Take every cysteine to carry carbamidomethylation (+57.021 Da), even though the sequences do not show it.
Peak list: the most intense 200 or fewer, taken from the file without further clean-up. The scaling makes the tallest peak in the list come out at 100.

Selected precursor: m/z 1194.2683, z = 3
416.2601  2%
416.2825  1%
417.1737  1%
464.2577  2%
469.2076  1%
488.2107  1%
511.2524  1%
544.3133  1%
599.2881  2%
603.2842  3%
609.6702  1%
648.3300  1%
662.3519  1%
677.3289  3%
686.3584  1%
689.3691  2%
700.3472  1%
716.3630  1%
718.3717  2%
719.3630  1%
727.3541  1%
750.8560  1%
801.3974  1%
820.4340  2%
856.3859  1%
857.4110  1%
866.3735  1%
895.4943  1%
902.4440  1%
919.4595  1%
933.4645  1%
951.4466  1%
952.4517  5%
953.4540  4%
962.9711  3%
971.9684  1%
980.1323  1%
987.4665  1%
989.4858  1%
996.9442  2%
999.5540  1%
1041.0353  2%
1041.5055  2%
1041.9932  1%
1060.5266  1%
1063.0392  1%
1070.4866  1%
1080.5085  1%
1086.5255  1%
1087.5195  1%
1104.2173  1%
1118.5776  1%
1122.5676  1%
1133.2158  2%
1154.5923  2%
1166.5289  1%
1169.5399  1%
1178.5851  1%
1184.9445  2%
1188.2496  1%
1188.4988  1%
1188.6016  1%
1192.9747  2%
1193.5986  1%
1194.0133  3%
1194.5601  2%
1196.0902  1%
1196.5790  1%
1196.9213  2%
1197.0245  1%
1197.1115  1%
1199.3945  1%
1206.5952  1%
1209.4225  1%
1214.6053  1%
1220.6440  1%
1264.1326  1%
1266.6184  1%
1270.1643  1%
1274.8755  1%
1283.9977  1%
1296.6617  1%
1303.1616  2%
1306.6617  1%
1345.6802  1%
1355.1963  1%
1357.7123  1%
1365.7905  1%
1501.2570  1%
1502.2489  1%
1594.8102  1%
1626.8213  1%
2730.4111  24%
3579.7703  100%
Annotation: 464.2577 b5; 599.2881 y5; 727.3541 y6; 962.9711 b19-H2O++; 971.9684 b19++; 1041.5055 y10; 1041.9932 b21-H2O++; 1086.5255 b22++; 1154.5923 y11; 1178.5851 b24++; 1188.2496 prec-H2O+++; 1188.6016 prec-NH3+++; 1296.6617 y13; 1355.1963 b28-NH3++; 1594.8102 y32++; 1626.8213 b34-NH3++; 2730.4111 y27
Assignment: LAAHADSQGENIFFSPASVSAALAALSVGAQGETHR, uncertain
Observed mass: 3579.783 Da

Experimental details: Digestion of the proteins employed trypsin. Instrument | timsTOF Pro.